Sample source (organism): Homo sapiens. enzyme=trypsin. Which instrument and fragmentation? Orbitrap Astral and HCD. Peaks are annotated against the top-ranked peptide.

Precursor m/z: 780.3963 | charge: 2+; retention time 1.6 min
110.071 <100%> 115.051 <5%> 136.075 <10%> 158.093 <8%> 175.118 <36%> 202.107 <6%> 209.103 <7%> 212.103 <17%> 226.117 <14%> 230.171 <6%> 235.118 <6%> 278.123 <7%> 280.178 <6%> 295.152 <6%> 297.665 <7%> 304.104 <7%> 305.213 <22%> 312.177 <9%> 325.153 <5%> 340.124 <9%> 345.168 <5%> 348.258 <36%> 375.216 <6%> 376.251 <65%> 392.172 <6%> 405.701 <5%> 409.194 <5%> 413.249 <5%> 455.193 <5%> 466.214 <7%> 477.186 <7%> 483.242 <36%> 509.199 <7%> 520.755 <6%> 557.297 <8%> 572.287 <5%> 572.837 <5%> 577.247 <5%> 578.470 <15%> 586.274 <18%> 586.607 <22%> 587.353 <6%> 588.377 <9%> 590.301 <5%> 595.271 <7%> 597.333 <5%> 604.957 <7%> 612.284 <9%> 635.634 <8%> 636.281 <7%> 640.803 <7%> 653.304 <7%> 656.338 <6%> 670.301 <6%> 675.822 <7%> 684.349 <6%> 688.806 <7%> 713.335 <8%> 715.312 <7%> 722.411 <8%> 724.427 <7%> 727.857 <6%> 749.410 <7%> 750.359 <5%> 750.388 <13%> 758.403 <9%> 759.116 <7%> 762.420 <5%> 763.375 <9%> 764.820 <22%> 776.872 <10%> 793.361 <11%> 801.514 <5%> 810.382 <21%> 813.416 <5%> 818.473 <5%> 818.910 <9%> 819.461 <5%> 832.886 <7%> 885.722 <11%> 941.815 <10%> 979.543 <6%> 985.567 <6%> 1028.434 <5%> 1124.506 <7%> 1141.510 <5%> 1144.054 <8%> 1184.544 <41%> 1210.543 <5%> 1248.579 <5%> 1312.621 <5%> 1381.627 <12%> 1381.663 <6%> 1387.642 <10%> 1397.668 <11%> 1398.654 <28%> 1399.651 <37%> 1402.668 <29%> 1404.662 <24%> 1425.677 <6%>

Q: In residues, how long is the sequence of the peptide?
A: Residue count: 11.

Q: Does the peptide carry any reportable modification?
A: Yes. The peptide carries the following: a TMTpro tag on the N-terminus.

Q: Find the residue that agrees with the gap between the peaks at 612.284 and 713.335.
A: A residue mass of 101.048, that of threonine (T), matches the observed gap of 101.051.

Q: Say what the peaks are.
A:
imm. H	110.071
imm. Y	136.075
y1-17	158.093
y1	175.118
y2-17	295.152
tag ion	305.213
y2	312.177
a1	348.258
b1	376.251
y7^2	405.701
y3-17	409.194
y4-17	466.214
y4	483.242
b3	587.353
y5	612.284
y6	713.335
y7-17	793.361
y7	810.382
y10	1184.544

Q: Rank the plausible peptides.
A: (tmtpro)-APNYPTEGNHR
How sure: 0.99